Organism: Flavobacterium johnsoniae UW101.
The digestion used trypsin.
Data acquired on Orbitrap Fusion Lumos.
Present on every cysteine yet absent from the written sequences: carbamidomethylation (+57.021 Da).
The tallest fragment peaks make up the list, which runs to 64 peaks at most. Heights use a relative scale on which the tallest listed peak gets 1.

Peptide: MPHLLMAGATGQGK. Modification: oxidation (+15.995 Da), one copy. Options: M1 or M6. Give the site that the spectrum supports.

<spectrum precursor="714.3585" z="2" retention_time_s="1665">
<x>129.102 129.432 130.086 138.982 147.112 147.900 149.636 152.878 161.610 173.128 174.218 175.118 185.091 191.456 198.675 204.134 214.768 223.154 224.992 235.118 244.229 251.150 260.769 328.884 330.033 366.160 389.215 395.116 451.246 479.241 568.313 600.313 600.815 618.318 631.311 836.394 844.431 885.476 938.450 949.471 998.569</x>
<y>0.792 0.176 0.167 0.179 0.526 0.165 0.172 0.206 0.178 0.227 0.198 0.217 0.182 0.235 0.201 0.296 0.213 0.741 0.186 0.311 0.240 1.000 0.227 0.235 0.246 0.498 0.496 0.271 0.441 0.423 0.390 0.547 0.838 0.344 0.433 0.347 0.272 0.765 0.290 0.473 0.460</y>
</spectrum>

Agreement with b3 at 366.160, b4 at 479.241 and y10 at 949.471 is found for M6 but not for M1. The modified residue is M6: MPHLLM(+15.99)AGATGQGK.

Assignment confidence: very high, 99%
Fragment annotation: y1-H2O (129.102) | y10-CH4SO (885.476) | y12^2 (600.313) | y1 (147.112) | b3 (366.160) | y4 (389.215) | y10 (949.471) | a4 (451.246) | b4 (479.241) | y12-CH4SO^2 (568.313) | y9 (836.394) | y7 (618.318) | y2 (204.134) | b9 (938.450) | y1-NH3 (130.086)